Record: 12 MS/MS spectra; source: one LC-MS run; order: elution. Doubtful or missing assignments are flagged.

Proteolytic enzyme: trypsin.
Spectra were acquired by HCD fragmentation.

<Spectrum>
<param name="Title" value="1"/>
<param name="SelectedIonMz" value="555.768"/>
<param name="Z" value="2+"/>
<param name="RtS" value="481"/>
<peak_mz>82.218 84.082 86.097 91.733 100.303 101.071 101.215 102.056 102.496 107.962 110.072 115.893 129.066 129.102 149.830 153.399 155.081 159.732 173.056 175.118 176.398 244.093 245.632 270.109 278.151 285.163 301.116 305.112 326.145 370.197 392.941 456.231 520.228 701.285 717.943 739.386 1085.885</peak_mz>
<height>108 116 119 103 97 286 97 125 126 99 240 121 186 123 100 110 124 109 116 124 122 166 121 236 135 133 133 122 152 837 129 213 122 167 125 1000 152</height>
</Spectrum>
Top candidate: not identified

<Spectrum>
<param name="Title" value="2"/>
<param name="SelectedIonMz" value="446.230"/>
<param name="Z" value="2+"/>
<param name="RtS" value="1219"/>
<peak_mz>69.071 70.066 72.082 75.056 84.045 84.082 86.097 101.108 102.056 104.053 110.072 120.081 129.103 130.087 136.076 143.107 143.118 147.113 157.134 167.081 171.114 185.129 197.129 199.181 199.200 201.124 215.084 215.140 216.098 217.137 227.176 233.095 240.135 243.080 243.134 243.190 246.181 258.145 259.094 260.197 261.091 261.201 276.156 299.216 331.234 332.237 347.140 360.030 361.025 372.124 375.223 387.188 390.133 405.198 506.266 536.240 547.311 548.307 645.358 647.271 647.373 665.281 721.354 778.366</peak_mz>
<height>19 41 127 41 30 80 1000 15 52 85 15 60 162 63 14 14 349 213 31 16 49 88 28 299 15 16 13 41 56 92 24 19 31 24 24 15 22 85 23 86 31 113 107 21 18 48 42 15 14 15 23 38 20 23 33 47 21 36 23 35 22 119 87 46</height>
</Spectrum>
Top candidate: LIEMEEK (confidence 98%)
Explained intensity: 61%
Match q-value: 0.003
Residues the ladder does not order: none
Fragment ions:
imm. E-H2O: 84.045
imm. K-NH3: 84.082
imm. L/I: 86.097
imm. K: 101.108
imm. E: 102.056
imm. M: 104.053
y(1)-H2O: 129.103
y(1)-NH3: 130.087
y(1): 147.113
a(2): 199.181
int. IE-CO: 215.140
b(2): 227.176
int. EM-CO: 233.095
int. EM-H2O: 243.080
int. IE: 243.134
y(2)-H2O: 258.145
int. EE: 259.094
int. EM: 261.091
y(2): 276.156
int. EME-H2O: 372.124
y(3)-H2O: 387.188
int. EME: 390.133
y(3): 405.198
y(4): 536.240
y(5)-H2O: 647.271
y(5): 665.281
y(6): 778.366

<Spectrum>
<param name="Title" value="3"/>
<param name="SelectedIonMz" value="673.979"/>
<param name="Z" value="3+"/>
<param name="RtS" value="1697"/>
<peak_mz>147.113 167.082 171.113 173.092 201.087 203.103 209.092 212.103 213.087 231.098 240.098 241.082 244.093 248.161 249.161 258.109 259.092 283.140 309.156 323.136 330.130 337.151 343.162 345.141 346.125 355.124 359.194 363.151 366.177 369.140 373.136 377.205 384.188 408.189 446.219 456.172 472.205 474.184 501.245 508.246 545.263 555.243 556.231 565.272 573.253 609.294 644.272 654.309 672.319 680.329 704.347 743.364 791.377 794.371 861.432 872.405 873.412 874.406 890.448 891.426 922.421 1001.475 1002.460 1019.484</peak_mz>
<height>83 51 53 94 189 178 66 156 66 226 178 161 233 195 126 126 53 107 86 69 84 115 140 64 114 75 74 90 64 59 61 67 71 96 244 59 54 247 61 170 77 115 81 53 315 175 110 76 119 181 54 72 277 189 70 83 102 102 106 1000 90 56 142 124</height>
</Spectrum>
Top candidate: none found

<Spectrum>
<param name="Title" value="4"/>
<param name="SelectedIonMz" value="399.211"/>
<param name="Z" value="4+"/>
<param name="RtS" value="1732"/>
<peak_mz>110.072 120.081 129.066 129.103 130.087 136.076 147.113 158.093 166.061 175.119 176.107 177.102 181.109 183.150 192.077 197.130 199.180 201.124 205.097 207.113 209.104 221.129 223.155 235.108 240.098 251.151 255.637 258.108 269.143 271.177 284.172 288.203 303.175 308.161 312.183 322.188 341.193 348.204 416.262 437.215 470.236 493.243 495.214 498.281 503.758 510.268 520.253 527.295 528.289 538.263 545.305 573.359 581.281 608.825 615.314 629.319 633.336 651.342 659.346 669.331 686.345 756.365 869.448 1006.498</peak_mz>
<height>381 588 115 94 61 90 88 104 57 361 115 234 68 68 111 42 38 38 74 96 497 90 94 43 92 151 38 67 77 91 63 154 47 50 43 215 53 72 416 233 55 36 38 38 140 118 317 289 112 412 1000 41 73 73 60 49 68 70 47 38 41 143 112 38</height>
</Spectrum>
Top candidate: AGFTPLHLSAQEGHK via the M+1 peak (confidence 90%)
Explained intensity: 25%
Residues the ladder does not order: A1-G2, P5-L6, A10-Q11
Fragment ions:
imm. H: 110.072
imm. F: 120.081
b(2): 129.066
y(1)-H2O: 129.103
y(1)-NH3: 130.087
y(1): 147.113
y(2): 284.172
y(3): 341.193
int. PLH: 348.204
y(4): 470.236
y(9) 2+: 503.758
y(11) 2+: 608.825
y(12) 2+: 659.346
y(6): 669.331
y(7): 756.365
y(8): 869.448
y(9): 1006.498
Likely interfering peptide: AHLDTIEQLR, charge 3, m/z 399.22; its peaks: y(1) 175.119, b(2) 209.104, y(2) 288.203, b(3) 322.188, y(3) 416.262, b(4) 437.215, b(5) 538.263, y(4) 545.305, b(6) 651.342

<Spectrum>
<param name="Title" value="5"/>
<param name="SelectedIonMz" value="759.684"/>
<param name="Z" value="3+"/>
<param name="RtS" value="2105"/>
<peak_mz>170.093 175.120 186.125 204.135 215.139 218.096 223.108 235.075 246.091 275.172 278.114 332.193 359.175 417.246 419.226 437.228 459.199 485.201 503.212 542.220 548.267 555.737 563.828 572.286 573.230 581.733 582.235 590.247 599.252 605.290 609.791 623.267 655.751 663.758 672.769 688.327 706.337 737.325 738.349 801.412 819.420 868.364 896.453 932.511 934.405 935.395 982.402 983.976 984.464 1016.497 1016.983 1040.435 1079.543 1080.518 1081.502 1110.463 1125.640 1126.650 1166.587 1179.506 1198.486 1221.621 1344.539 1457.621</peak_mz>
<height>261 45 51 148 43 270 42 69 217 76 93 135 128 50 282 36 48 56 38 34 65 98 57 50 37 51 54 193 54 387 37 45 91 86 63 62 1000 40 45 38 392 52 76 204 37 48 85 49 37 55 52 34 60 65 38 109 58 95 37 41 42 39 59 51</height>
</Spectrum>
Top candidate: unidentified

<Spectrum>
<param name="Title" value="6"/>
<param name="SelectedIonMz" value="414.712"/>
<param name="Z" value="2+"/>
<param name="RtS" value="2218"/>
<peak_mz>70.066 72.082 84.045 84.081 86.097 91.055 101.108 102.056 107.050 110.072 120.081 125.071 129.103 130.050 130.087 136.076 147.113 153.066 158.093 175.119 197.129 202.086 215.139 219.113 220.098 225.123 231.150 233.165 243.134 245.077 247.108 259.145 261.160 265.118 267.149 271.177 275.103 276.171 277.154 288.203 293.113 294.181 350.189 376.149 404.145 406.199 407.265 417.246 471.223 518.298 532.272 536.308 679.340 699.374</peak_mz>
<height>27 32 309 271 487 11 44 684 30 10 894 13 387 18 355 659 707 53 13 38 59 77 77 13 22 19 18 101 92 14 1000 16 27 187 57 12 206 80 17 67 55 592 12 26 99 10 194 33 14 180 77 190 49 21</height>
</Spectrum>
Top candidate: no reliable match

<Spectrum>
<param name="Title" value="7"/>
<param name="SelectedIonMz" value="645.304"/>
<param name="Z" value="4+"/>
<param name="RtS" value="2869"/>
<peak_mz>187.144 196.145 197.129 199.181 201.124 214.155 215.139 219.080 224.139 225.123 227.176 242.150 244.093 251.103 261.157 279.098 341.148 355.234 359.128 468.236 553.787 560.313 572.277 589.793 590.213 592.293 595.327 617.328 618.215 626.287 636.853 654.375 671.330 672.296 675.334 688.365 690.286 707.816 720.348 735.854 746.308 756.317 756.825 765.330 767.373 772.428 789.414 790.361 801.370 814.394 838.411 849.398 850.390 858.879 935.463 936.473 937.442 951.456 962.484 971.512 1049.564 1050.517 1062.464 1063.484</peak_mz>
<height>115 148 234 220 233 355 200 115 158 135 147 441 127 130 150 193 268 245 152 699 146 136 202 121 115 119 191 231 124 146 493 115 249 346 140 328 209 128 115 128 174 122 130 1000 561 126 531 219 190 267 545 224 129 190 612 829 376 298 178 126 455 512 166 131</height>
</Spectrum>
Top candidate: no reliable match
Part of the spectrum fits: QLLFTAGADLNK, charge 2, m/z 645.86; its peaks: b(2) 242.150, y(2) 261.157, b(3) 355.234, y(6) 617.328, y(7) 688.365, y(8) 789.414, y(9) 936.473, y(10) 1049.564

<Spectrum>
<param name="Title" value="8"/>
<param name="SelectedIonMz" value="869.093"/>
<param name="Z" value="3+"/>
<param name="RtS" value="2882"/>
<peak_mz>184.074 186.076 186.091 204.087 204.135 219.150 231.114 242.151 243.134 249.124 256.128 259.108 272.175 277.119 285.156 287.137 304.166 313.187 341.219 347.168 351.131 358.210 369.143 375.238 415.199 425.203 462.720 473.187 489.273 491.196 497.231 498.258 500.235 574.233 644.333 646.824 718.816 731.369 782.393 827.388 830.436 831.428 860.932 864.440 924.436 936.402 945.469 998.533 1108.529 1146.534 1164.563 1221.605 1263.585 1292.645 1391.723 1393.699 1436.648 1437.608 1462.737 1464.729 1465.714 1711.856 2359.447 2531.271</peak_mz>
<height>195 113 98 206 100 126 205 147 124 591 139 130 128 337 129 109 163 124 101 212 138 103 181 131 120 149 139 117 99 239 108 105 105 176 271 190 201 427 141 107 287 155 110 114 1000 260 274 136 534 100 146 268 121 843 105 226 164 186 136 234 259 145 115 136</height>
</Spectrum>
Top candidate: no peptide assigned
Part of the spectrum fits: LETTALYDVSPGDSIR, charge 2, m/z 868.94; its peaks: b(2) 243.134, y(3) 375.238, y(6) 644.333, y(7) 731.369, y(8) 830.436, y(9) 945.469, y(10) 1108.529, y(11) 1221.605, y(12) 1292.645, y(13) 1393.699

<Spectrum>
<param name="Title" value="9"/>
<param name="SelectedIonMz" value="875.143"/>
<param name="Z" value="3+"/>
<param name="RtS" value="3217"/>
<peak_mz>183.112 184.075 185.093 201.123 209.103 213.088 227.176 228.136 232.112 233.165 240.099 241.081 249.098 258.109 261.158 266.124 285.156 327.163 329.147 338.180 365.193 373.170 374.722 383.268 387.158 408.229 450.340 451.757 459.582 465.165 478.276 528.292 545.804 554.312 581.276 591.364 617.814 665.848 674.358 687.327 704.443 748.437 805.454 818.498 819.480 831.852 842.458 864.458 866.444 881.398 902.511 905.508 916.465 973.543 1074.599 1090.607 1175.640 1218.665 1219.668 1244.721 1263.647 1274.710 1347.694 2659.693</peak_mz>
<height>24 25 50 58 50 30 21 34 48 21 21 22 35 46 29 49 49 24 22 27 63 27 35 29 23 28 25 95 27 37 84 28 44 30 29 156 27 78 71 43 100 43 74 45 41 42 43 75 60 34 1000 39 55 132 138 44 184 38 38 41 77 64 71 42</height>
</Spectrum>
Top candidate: unknown

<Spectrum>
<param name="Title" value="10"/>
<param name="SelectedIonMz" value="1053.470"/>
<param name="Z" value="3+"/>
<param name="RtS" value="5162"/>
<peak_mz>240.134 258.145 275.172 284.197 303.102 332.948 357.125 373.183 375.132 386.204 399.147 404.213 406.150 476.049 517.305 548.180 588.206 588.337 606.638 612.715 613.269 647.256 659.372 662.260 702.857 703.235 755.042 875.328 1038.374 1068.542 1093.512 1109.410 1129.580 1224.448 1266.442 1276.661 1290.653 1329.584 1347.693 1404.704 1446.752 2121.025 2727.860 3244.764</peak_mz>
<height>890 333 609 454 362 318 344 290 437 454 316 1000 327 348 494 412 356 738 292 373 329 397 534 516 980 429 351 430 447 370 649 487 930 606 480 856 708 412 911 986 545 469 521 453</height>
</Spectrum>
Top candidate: none found

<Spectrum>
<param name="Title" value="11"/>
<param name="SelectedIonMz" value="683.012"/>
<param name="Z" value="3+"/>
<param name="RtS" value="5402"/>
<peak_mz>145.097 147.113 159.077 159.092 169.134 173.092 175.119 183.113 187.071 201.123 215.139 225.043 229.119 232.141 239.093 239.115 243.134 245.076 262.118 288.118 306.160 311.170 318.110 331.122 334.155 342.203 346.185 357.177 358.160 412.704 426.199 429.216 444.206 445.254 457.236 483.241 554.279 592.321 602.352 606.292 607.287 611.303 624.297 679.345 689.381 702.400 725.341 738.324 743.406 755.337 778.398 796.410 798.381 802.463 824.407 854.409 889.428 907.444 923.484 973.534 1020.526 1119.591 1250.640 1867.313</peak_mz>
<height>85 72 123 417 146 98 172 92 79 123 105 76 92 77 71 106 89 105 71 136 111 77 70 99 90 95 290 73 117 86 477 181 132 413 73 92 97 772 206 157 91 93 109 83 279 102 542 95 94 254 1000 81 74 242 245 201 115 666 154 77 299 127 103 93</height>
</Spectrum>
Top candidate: no confident match

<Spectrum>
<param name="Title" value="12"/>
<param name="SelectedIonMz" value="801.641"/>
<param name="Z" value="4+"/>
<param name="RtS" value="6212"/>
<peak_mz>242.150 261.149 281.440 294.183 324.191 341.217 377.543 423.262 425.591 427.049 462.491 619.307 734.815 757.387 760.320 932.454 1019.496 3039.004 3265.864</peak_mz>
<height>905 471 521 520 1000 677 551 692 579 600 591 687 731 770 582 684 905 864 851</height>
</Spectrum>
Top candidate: unidentified